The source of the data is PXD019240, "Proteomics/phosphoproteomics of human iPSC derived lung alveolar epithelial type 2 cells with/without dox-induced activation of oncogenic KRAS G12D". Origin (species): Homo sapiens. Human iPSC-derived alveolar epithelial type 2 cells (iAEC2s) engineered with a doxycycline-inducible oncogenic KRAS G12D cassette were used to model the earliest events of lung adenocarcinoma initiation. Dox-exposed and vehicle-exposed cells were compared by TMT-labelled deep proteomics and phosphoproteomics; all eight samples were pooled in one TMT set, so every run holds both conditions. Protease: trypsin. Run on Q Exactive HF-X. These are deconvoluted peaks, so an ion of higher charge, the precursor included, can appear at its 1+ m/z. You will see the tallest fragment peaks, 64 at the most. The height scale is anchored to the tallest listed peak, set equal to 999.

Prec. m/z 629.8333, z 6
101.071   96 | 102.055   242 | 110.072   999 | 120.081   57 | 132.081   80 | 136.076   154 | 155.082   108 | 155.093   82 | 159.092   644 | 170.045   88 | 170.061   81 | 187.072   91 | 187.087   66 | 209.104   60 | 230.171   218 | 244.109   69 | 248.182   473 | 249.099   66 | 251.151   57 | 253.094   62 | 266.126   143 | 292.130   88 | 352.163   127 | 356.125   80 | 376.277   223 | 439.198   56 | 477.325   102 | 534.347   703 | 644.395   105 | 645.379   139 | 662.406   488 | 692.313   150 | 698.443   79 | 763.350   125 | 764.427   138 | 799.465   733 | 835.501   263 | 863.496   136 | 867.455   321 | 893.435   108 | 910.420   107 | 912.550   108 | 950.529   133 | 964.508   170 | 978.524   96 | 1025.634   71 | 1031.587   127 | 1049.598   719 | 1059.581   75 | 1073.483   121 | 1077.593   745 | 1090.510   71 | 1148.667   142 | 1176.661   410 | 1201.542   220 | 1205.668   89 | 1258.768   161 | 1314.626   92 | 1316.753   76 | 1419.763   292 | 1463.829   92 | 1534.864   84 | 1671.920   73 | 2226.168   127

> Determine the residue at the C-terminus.
The residue is lysine (K).

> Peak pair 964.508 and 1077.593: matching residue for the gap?
The peaks are 113.085 apart, matching leucine or isoleucine (L/I) with residue mass 113.084.

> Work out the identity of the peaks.
376.277 -> y1 +K[TMT6plex], 477.325 -> y2 +T, 534.347 -> y3 +G, 662.406 -> y4 +Q, 799.465 -> y5 +H, 912.550 -> y6 +I, 1025.634 -> y7 +L, 1316.753 -> y9 +YQ, 1463.829 -> y10 +F, 1534.864 -> y11 +A, 1671.920 -> y12 +H, 2226.168 -> y18, 867.455 -> b6, 964.508 -> b7 +P, 1077.593 -> b8 +I, 1176.661 -> b9 +V, 1419.763 -> b11 +WG, 644.395 -> y4-H2O, 645.379 -> y4-NH3, 1059.581 -> b8-H2O, 1049.598 -> a8, 1148.667 -> a9, 155.082 -> int GP, 187.072 -> int GE, 209.104 -> int HA, 244.109 -> int WG, 251.151 -> int IH, 253.094 -> int DH, 266.126 -> int HQ, 292.130 -> int YQ, 439.198 -> int FYQ, 101.071 -> Q immonium, 102.055 -> E immonium, 110.072 -> H immonium, 120.081 -> F immonium, 136.076 -> Y immonium, 159.092 -> W immonium, 230.171 -> cleaved tag

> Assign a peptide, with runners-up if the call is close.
{"[TMT6plex]-VDHQTGPIVWGEPGTNGQHAFYQLIHQGTK[TMT6plex]": "almost certain"}

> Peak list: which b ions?
b6, b7, b8, b9 and b11.

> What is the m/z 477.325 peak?
That's y2 at m/z 477.325, in other words the last 2 residues (TK), charge 1+.